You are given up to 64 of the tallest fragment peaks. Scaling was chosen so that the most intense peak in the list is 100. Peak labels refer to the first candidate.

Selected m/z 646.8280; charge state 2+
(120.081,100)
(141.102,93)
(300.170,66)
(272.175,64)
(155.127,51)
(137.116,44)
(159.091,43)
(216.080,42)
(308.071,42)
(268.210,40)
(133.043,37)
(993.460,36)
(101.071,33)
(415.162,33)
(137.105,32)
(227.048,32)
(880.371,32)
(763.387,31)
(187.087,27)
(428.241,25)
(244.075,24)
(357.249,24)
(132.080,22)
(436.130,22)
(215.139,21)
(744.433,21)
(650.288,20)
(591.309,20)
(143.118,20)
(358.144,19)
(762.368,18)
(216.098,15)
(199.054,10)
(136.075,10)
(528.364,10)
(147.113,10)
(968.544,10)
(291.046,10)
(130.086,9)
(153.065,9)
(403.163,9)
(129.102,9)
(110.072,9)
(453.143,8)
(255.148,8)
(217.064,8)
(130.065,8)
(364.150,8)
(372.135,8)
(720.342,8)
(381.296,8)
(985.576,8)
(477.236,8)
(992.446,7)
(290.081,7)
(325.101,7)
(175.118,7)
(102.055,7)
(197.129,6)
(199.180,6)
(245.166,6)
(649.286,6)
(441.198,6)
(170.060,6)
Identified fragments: 155.127 y1, 268.210 y2, 381.296 y3, 528.364 y4, 744.433 y6, 985.576 y8, 308.071 b2, 436.130 b3, 137.116 y1-H2O, 968.544 y8-NH3, 244.075 b2-CH4SO, 372.135 b3-CH4SO, 133.043 a1, 364.150 TDF internal, 477.236 LTDF internal, 101.071 Q immonium, 120.081 F immonium
Top hit: C(+57.02)M(+15.99)QLTDFILK(+8.01) (prob. 0.99)
Modified residues: carbamidomethylation on C1, oxidation on M2 and a heavy SILAC label on K10 | Elemental formula: C50[13C]6H93N11[15N]2O17S2 | Theoretical neutral mass: 1291.6396 Da | Precursor mass error: +1.4 ppm | Explained intensity: 34% | Protein: Large ribosomal subunit protein eL14 (RPL14, P50914) | Location: 54-63 | Organism: Homo sapiens | Measured neutral mass: 1291.641 Da | Residues whose order the peaks leave open: C1-M2, T5-D6

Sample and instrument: The sample material stems from Homo sapiens. SILAC-labelled 293T nuclear extract; pull-down with biotinylated H2A or H2AK119ub1 mononucleosomes on streptavidin beads; light and heavy eluates combined, in-gel digested; nano-LC-MS/MS on Easy nLC 1000 with Q Exactive. Experimental condition: strain: HEK293T; material: nuclear extract pull-down; extract: mononucleosome pull-down, in-gel digest; bait: H2AK119ub1 mononucleosome and unmodified H2A mononucleosome mixed. Enzymatic digestion was performed using trypsin. Acquisition details: instrument Q Exactive, fragmentation HCD.